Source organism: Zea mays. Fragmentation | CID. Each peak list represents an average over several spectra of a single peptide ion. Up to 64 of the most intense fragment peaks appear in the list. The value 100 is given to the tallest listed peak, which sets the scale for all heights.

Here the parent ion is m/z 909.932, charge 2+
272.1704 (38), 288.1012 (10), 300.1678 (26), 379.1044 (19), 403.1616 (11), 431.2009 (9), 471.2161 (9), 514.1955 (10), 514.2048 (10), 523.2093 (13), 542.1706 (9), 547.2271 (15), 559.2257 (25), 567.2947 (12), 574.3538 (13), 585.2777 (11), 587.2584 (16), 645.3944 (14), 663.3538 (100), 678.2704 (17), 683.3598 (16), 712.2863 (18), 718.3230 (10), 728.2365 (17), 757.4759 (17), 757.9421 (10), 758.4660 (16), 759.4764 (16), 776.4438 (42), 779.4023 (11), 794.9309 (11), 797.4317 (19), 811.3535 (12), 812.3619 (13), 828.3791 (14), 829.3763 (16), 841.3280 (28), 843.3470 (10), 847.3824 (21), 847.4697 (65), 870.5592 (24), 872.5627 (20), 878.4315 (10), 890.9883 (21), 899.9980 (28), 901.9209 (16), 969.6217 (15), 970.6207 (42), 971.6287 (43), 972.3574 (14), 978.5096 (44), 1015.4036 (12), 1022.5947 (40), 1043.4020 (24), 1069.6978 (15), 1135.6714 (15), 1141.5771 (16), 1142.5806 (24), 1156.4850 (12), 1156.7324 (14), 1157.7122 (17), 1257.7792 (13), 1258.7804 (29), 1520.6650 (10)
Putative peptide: WISC[Carbamidomethyl]MYMALPIFMR, probability 0.99
PTMs: carbamidomethylation on C4; Chemical formula: C84H127N19O18S4; Backbone bonds with an ion: 7 of 13
Ion assignments:
- 272.1704: a2
- 300.1678: b2
- 379.1044: internal SC[Carbamidomethyl]M
- 542.1706: internal SC[Carbamidomethyl]MY
- 547.2271: b4
- 663.3538: y5
- 678.2704: b5
- 776.4438: y6
- 841.3280: b6
- 847.4697: y7
- 972.3574: b7
- 978.5096: y8
- 1015.4036: a8
- 1043.4020: b8
- 1141.5771: y9
- 1156.4850: b9